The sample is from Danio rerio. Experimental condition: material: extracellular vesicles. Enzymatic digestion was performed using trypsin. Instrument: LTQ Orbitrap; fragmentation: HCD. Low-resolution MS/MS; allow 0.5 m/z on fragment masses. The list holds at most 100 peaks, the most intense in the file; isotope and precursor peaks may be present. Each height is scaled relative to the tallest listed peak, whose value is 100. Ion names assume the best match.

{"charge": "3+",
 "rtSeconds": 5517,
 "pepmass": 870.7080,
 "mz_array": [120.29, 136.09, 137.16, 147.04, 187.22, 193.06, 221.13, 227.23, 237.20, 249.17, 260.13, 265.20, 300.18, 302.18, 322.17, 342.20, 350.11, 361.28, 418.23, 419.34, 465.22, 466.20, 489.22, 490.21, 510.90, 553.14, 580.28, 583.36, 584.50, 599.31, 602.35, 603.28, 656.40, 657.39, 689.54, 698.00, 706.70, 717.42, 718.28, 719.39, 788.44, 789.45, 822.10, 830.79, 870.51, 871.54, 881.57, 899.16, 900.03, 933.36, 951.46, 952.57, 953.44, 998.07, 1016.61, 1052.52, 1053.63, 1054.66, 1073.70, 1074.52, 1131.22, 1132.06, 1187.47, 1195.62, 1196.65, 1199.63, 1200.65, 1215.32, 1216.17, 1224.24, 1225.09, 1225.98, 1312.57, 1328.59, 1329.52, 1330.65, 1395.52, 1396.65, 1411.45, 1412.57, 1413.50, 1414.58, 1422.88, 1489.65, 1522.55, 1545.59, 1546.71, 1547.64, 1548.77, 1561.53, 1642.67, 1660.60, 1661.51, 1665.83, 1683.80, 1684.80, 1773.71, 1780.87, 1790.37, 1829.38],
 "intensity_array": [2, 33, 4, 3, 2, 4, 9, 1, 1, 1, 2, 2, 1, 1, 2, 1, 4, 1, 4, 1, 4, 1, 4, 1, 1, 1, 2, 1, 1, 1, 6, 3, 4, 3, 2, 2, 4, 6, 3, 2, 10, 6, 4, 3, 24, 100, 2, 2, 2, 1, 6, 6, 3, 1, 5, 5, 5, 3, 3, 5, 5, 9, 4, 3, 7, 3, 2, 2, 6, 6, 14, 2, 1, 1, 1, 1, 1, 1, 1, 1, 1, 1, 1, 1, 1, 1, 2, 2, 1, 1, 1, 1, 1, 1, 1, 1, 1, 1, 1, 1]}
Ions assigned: 147.04 (y(1) +K) | 260.13 (y(2) +I) | 361.28 (y(3) +T) | 418.23 (y(4) +G) | 489.22 (y(5) +A) | 602.35 (y(6) +L) | 717.42 (y(7) +D) | 788.44 (y(8) +A) | 951.46 (y(9) +Y) | 1052.52 (y(10) +T) | 1199.63 (y(11) +F) | 1328.59 (y(12) +E) | 1545.59 (y(14) +GC[Carbamidomethyl]) | 899.16 (y(16)^2+ +NH) | 1073.70 (y(19)^2+ +DSF) | 1131.22 (y(20)^2+ +D) | 1195.62 (y(21)^2+ +E) | 1224.24 (y(22)^2+ +G) | 221.13 (b(2) +YG) | 350.11 (b(3) +E) | 465.22 (b(4) +D) | 580.28 (b(5) +D) | 1411.45 (b(12)) | 706.70 (b(12)^2+) | 830.79 (b(14)^2+ +FT) | 193.06 (a(2)) | 322.17 (a(3)) | 136.09 (Y immonium) | 419.34 (y(4) M+1) | 466.20 (b(4) M+1) | 490.21 (y(5) M+1) | 603.28 (y(6) M+1) | 718.28 (y(7) M+1) | 789.45 (y(8) M+1) | 1200.65 (y(11) M+1) | 1329.52 (y(12) M+1)
Top candidate: YGEDDSFNHGC[Carbamidomethyl]EFTYADLAGTIK
Match probability: 99%
Mods: carbamidomethylation on C11; Formula: C114H160N28O41S; Calculated mass: 2609.1016 Da; Error: +0.2 ppm; Share of listed intensity explained: 37%; Bond coverage: 19 of 22; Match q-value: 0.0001; Protein match: Apolipoprotein B-100 (apoba, A0A8N7T7N7); Observed mass: 2609.102 Da; Order not shown by the fragments: S6-F7, N8-H9, G10-C11